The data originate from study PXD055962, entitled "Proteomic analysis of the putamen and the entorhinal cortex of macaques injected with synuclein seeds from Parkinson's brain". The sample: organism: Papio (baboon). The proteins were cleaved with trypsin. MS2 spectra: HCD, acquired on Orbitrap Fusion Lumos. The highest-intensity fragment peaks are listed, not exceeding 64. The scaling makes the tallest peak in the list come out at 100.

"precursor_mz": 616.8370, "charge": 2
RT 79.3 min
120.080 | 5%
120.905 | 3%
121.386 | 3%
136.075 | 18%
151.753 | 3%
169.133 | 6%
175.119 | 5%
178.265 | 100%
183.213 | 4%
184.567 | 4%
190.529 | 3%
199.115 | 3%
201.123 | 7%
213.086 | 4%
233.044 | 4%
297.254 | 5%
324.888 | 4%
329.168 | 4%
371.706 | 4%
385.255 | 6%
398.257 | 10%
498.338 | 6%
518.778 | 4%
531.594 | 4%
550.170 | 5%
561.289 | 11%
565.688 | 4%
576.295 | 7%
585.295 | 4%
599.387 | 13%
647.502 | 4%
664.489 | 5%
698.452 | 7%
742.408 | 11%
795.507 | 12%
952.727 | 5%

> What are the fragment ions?
136.075,imm. Y
175.119,y1+
385.255,y3+
398.257,y7++
498.338,y4+
599.387,y5+
698.452,y6+
795.507,y7+

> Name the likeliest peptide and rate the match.
1) [Gln->pyro-Glu]-QYYPVTIPLR - confident, 99%

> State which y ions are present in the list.
y1, y3, y4, y5, y6 and y7.